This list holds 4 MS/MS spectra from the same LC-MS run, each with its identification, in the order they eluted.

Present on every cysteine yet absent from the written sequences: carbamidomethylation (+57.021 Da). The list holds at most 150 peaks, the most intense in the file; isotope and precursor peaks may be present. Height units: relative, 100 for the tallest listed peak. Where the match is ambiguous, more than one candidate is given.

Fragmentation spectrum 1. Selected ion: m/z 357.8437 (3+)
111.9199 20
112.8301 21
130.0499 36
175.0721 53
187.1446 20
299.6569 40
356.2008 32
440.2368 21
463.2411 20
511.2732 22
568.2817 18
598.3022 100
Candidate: DSGTISAHQR
Confidence: 90%
Not ruled out: none in contention
Assignments: y5 598.3022, a2 175.0721, y5^2+ 299.6569, y6^2+ 356.2008, y4 511.2732, y3 440.2368

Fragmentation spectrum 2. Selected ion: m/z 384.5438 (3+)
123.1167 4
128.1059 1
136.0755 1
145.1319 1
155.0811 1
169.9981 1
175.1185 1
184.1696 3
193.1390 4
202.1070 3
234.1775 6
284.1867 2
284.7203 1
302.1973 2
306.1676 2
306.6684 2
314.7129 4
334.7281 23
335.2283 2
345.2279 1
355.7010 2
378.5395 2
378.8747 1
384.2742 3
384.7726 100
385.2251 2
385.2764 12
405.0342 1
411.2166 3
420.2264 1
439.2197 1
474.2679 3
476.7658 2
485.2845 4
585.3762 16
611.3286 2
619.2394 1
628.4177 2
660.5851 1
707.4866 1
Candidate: QALEVHEAVR
Confidence: 99%
Not ruled out: none in contention
Assignments: y4 474.2679, y7-H2O^2+ 411.2166, y5 611.3286, y5^2+ 306.1676, y6^2+ 355.7010, y8^2+ 476.7658, y5^2+ iso1 306.6684, parent-H2O^3+ 378.5395, y1 175.1185, y3 345.2279, y7^2+ 420.2264, parent-H2O^3+ iso1 378.8747

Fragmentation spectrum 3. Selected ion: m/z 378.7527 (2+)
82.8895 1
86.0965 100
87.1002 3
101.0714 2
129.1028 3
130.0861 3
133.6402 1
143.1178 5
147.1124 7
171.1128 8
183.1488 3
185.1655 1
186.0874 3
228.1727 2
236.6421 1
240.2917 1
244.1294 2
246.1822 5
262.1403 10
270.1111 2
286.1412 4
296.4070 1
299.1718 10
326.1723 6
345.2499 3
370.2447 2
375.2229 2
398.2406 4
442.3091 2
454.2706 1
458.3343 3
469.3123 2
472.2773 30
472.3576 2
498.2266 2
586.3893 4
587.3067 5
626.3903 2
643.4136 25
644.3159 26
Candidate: IGQLVVK
Confidence: 95%
Not ruled out: none in contention
Assignments: immonium L/I 86.0965, y6 643.4136, b3 299.1718, b2 171.1128, y1 147.1124, a2 143.1178, y2 246.1822, internal GQLV 398.2406, y5 586.3893, y1-H2O 129.1028, internal GQ 186.0874, y4 458.3343, y1-NH3 130.0861, y3 345.2499, immonium L/I iso1 87.1002, immonium Q 101.0714, y2-H2O 228.1727, y6-NH3 626.3903

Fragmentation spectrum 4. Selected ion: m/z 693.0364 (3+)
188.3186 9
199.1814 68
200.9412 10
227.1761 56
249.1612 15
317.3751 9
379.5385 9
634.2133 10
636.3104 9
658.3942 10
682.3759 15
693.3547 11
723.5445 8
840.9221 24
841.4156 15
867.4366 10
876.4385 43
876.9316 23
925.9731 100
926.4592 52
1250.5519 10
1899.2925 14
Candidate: LLVASDDYGRDLTGVQNLK
Confidence: 90%
Not ruled out: none in contention
Assignments: y17^2+ 925.9731, a2 199.1814, b2 227.1761, y16^2+ 876.4385, y15^2+ 840.9221, y12^2+ 682.3759, y6 658.3942, y16-H2O^2+ 867.4366

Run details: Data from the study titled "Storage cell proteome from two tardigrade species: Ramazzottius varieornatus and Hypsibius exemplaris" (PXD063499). Species in the dataset: Ramazzottius varieornatus and Hypsibius exemplaris. Sample conditions: material: storage cells; treatment: starved 48 h. Digestion of the proteins employed trypsin. Mass spectrometer Orbitrap Exploris 480, fragmentation HCD.